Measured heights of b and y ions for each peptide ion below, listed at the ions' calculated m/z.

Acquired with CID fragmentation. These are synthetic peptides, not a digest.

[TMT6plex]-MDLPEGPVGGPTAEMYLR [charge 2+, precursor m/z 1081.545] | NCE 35
<peaks>
361.211|7 (b_1)
476.238|100 (b_2)
582.307|9 (y_4)
589.322|36 (b_3)
674.340|2 (y_13++)
686.374|4 (b_4)
711.349|5 (y_5)
782.387|3 (y_6)
787.388|9 (y_15++)
815.417|27 (b_5)
843.930|2 (y_16++)
872.439|14 (b_6)
969.491|2 (b_7)
980.487|9 (y_8)
1037.508|13 (y_9)
1068.560|7 (b_8)
1094.530|17 (y_10)
1125.581|8 (b_9)
1182.603|7 (b_10)
1193.598|2 (y_11)
1290.651|18 (y_12)
1347.673|52 (y_13)
1380.703|2 (b_12)
1451.740|4 (b_13)
1476.715|5 (y_14)
1573.768|73 (y_15)
1580.783|9 (b_14)
1686.852|37 (y_16)
1711.823|3 (b_15)
1801.879|7 (y_17)
1874.887|1 (b_16)
1987.971|3 (b_17)
</peaks>

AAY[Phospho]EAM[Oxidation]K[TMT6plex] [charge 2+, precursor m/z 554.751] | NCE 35
<peaks>
362.199|1 (y_4++)
376.276|63 (y_1)
386.111|31 (b_3)
483.714|45 (y_5++)
515.154|38 (b_4)
519.232|12 (y_6++)
523.311|100 (y_2)
586.191|23 (b_5)
594.348|48 (y_3)
723.391|31 (y_4)
733.226|28 (b_6)
966.421|6 (y_5)
</peaks>

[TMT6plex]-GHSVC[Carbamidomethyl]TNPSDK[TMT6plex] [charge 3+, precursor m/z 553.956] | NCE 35
<peaks>
212.629|1 (b_2++)
305.679|5 (b_4++)
338.197|43 (y_4++)
376.276|19 (y_1)
385.694|17 (b_5++)
395.219|6 (y_5++)
424.251|4 (b_2)
436.218|6 (b_6++)
445.743|3 (y_6++)
491.303|15 (y_2)
493.240|100 (b_7++)
511.283|6 (b_3)
525.758|15 (y_7++)
578.335|14 (y_3)
585.282|6 (b_9++)
610.351|22 (b_4)
642.796|12 (b_10++)
675.387|80 (y_4)
770.382|5 (b_5)
789.430|9 (y_5)
871.429|5 (b_6)
890.478|5 (y_6)
985.472|12 (b_7)
1050.509|2 (y_7)
</peaks>

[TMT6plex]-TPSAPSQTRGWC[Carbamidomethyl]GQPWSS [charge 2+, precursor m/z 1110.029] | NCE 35
<peaks>
331.218|15 (b_1)
428.271|2 (b_2)
476.214|24 (y_4)
515.303|13 (b_3)
586.340|24 (b_4)
604.273|2 (y_5)
661.294|3 (y_6)
683.393|2 (b_5)
725.320|2 (y_12++)
770.425|5 (b_6)
779.885|6 (b_12++)
808.396|21 (b_13++)
817.362|7 (y_14++)
821.325|1 (y_7)
852.881|3 (y_15++)
872.425|100 (b_14++)
898.483|12 (b_7)
920.952|22 (b_15++)
944.923|25 (y_17++)
999.531|26 (b_8)
1007.404|8 (y_8)
1013.991|35 (b_16++)
1057.507|85 (b_17++)
1064.425|22 (y_9)
1155.632|11 (b_9)
1212.653|8 (b_10)
1220.527|3 (y_10)
1321.574|7 (y_11)
1398.733|6 (b_11)
1449.633|2 (y_12)
1536.665|3 (y_13)
1558.763|3 (b_12)
1615.785|6 (b_13)
1633.718|47 (y_14)
1704.755|10 (y_15)
1743.843|31 (b_14)
1791.787|3 (y_16)
1888.839|76 (y_17)
</peaks>

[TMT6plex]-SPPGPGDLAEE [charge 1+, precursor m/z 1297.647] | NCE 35
<peaks>
568.329|2 (b_4)
730.325|3 (y_7)
787.347|11 (y_8)
837.430|19 (b_7)
884.400|10 (y_9)
950.514|4 (b_8)
981.452|100 (y_10)
1021.552|5 (b_9)
1150.594|12 (b_10)
</peaks>